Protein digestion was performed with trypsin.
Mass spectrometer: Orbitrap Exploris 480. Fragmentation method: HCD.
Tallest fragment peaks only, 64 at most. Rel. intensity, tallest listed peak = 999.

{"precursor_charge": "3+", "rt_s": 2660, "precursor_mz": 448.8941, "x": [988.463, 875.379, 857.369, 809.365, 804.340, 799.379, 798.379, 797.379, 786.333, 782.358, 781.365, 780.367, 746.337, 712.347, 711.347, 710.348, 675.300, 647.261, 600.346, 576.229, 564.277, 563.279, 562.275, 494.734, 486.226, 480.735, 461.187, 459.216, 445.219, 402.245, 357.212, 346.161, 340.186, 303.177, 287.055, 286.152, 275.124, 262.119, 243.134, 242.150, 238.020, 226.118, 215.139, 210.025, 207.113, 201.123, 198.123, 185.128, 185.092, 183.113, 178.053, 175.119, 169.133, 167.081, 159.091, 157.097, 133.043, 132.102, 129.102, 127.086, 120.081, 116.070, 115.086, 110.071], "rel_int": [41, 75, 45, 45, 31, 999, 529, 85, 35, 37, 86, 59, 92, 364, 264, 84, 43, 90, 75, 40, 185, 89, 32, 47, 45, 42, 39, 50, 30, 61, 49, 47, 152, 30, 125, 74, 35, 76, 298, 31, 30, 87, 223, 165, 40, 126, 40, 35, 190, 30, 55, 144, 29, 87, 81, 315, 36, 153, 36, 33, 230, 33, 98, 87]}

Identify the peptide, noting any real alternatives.
IEVWDHHAPQL
Estimated probability: 98%

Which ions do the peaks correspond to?
799.379,y7-H2O
243.134,b2
215.139,a2
132.102,y1
340.186,y3-NH3
110.071,H immonium
159.091,W immonium
780.367,b6
459.216,b7++
357.212,y3
494.734,b8++
346.161,internal HHA
988.463,b8
576.229,internal WDHH
461.187,internal DHHA
242.150,y2-H2O

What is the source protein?
Cruciferin BnC1 (BnC1, P33523, Brassica napus), residues 51 to 61 (shared; other genes: 21).

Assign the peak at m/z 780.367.
m/z 780.367 represents b6, namely the first 6 residues (IEVWDH), charge 1+.